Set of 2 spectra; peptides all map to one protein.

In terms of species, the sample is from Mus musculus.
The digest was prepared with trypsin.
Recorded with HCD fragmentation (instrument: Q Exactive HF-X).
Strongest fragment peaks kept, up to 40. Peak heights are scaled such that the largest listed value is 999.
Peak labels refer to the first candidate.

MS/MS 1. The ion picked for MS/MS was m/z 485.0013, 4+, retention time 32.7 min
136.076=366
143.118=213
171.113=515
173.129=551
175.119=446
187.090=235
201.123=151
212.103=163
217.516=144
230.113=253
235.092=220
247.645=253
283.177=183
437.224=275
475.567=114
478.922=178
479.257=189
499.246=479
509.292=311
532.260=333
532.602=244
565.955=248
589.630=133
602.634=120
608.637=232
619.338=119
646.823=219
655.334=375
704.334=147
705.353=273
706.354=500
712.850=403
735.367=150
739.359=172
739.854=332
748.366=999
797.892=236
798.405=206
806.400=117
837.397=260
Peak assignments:
- y1, 175.119
- y3++, 247.645
- y11++, 655.334
- y11+++, 437.224
- y12++, 712.850
- y12+++, 475.567
- y13++, 748.366
- y13+++, 499.246
- y14++, 797.892
- y15+++, 565.955
- y16+++, 589.630
- y17+++, 608.637
- b2, 171.113
- y11-NH3++, 646.823
- y12-NH3++, 704.334
- y13-H2O++, 739.359
- y13-NH3++, 739.854
- a2, 143.118
- TV-CO internal, 173.129
- TV internal, 201.123
- GAT-H2O internal, 212.103
- GAT internal, 230.113
- Imm-Y, 136.076
Sequence: LGATVADSGVGRTEEYRR (high)

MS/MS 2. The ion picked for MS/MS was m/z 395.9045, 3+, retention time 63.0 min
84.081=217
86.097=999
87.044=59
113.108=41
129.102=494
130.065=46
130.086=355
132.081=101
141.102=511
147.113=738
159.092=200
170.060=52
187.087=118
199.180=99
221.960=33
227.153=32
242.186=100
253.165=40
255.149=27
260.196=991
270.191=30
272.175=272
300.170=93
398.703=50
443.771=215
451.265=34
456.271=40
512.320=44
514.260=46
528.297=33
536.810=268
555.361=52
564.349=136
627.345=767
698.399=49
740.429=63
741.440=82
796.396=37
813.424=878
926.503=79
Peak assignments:
- y1, 147.113
- y2, 260.196
- y7++, 443.771
- y8++, 536.810
- b2, 300.170
- b7, 926.503
- y1-H2O, 129.102
- y1-NH3, 130.086
- y2-H2O, 242.186
- y8-NH3++, 528.297
- a2, 272.175
- LR internal, 270.191
- WLR internal, 456.271
- LRIE internal, 512.320
- RIED internal, 514.260
- Imm-K-NH3, 84.081
- Imm-L/I, 86.097
- Imm-W, 159.092
Sequence: LWLRIEDIK (high)

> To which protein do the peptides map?
Serine/threonine-protein kinase WNK1 (Wnk1, P83741).